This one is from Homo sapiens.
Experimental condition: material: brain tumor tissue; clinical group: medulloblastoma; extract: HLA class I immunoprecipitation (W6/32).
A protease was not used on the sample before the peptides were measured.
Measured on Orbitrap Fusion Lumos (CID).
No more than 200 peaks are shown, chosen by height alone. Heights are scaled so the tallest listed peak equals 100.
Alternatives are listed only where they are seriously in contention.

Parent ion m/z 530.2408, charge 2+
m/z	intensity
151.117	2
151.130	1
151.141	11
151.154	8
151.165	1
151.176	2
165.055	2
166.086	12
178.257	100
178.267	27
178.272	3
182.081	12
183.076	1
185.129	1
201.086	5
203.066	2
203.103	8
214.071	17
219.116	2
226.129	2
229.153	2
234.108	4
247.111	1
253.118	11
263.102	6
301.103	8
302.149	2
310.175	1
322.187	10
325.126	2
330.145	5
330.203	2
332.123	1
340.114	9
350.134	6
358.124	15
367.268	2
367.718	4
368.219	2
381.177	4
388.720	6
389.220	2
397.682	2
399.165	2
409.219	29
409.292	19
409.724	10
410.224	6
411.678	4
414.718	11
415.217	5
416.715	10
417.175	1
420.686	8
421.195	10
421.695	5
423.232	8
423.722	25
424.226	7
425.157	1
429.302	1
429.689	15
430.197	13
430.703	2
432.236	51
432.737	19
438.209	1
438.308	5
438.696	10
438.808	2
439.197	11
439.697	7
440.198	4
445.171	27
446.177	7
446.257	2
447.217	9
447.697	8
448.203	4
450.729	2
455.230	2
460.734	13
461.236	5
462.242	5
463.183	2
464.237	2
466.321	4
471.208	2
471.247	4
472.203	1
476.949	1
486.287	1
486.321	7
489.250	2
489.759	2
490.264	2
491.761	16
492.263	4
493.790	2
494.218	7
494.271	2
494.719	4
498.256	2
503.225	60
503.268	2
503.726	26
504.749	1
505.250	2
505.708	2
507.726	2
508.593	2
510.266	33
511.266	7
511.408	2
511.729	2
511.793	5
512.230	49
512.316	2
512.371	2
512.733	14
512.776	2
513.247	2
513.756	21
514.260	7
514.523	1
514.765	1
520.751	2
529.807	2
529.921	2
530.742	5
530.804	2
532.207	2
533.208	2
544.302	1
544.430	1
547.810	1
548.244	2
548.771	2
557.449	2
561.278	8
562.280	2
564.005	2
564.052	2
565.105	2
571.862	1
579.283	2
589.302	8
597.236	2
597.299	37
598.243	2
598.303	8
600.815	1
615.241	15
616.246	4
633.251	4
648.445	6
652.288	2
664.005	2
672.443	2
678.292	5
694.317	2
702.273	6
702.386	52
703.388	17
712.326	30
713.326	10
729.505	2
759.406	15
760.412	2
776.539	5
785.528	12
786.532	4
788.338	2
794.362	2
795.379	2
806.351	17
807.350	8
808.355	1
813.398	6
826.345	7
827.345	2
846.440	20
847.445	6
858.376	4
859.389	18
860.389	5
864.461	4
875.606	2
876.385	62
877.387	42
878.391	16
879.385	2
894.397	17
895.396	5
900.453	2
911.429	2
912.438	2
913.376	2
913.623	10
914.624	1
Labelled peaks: b8-H2O+ = 876.385; b8-H2O+ M+1 = 877.387; y5+ = 597.299; y4+ = 510.266; y6+ = 712.326; y3+ = 409.219; b4-H2O+ = 445.171; y7+ = 859.389; b8+ = 894.397; b8-H2O+ M+2 = 878.391; y7++ = 430.197; y1+ = 166.086; y7-H2O++ = 421.195; y6+ M+1 = 713.326; y2+ = 322.187; b8-H2O++ = 438.696; b8++ = 447.697; y5+ M+1 = 598.303; b4-H2O+ M+1 = 446.177; y4+ M+1 = 511.266; y3+ M+1 = 410.224; FDS internal = 350.134; b3-H2O+ = 330.145; y7-H2O++ M+1 = 421.695; b8+ M+1 = 895.396; b2+ = 201.086; y7+ M+1 = 860.389; b8++ M+1 = 448.203; b6-H2O+ = 633.251; y7++ M+1 = 430.703; b5-H2O+ = 532.207; b5-H2O+ M+1 = 533.208; b4+ = 463.183; y6-H2O+ = 694.317; y5-H2O+ = 579.283; b2-H2O+ = 183.076; FDS-H2O internal = 332.123
Rank 1: EAFDSTSRF
Conf.: confident
Alternatives: none
PTMs: none | Chemical formula: C46H66N12O17 | Matched intensity: 29% | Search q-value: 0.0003 | Species: Homo sapiens | Measured neutral mass: 1058.467 Da